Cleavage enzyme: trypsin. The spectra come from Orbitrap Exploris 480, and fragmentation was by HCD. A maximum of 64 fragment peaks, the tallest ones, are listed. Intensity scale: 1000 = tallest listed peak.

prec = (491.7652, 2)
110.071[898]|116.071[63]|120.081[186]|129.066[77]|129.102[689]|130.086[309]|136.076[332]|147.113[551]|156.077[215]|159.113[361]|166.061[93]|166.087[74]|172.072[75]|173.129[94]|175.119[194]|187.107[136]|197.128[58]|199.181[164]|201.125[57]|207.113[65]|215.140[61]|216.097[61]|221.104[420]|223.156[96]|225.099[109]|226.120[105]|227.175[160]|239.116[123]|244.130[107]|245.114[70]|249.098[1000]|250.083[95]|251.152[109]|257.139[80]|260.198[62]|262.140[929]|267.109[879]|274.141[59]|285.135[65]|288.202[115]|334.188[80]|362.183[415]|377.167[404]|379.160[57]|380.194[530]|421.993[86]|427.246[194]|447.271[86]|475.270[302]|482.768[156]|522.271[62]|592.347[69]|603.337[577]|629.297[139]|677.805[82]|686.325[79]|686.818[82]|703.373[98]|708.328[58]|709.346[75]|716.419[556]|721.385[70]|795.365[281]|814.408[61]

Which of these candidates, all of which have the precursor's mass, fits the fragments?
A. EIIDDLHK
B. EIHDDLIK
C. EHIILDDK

The answer is C.

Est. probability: 0.99
Peak annotations: 110.071 is immonium H | 129.102 is y1-H2O | 130.086 is y1-NH3 | 147.113 is y1 | 199.181 is II-CO internal | 223.156 is HI-CO internal | 227.175 is II internal | 239.116 is a2 | 244.130 is y2-H2O | 245.114 is y2-NH3 | 249.098 is b2-H2O | 251.152 is HI internal | 262.140 is y2 | 267.109 is b2 | 362.183 is b3-H2O | 377.167 is y3 | 380.194 is b3 | 427.246 is y7²⁺ | 475.270 is b4-H2O | 603.337 is y5 | 703.373 is b6-H2O | 716.419 is y6 | 721.385 is b6